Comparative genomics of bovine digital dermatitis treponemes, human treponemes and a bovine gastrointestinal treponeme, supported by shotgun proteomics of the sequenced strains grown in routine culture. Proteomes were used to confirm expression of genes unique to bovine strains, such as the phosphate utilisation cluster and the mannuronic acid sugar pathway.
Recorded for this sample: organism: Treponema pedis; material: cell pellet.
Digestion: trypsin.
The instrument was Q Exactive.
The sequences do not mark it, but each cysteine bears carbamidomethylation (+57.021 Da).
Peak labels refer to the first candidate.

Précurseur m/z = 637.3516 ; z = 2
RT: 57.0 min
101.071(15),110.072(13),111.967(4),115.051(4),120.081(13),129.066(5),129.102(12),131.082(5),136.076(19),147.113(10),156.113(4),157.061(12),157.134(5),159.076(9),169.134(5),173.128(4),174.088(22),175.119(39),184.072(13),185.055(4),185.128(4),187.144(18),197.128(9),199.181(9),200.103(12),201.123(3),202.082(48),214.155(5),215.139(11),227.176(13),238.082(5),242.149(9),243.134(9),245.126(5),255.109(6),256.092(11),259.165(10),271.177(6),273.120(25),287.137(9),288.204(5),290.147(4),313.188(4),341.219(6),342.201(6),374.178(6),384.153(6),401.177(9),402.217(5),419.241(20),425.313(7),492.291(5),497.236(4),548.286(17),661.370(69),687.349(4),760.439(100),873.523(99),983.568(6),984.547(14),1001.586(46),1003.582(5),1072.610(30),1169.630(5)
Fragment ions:
m/z 175.119: y1
m/z 288.204: y2
m/z 419.241: y3
m/z 548.286: y4
m/z 661.370: y5
m/z 760.439: y6
m/z 873.523: y7
m/z 1001.586: y8
m/z 1072.610: y9
m/z 202.082: b2
m/z 273.120: b3
m/z 401.177: b4
m/z 271.177: y2-NH3
m/z 402.217: y3-NH3
m/z 983.568: y8-H2O
m/z 984.547: y8-NH3
m/z 492.291: y8-H2O++
m/z 184.072: b2-H2O
m/z 185.055: b2-NH3
m/z 255.109: b3-H2O
m/z 256.092: b3-NH3
m/z 384.153: b4-NH3
m/z 497.236: b5-NH3
m/z 174.088: a2
m/z 245.126: a3
m/z 131.082: int. SA-CO
m/z 159.076: int. SA
m/z 200.103: int. AQ
m/z 214.155: int. QL-CO
m/z 215.139: int. LE-CO
m/z 242.149: int. QL
m/z 243.134: int. LE
m/z 287.137: int. SAQ
m/z 313.188: int. AQL
m/z 341.219: int. QLV
m/z 342.201: int. VLE
m/z 374.178: int. LEM
m/z 101.071: imm(Q)
Match: NSAQLVLEMIR (prob. 99%)
Formula: C54H96N16O17S
Theoretical neutral mass: 1272.6860 Da
Precursor mass error: +2.1 ppm
Share of listed intensity explained: 78%
Backbone bonds with an ion: 9 of 10
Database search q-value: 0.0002
Order not shown by the fragments: N1-S2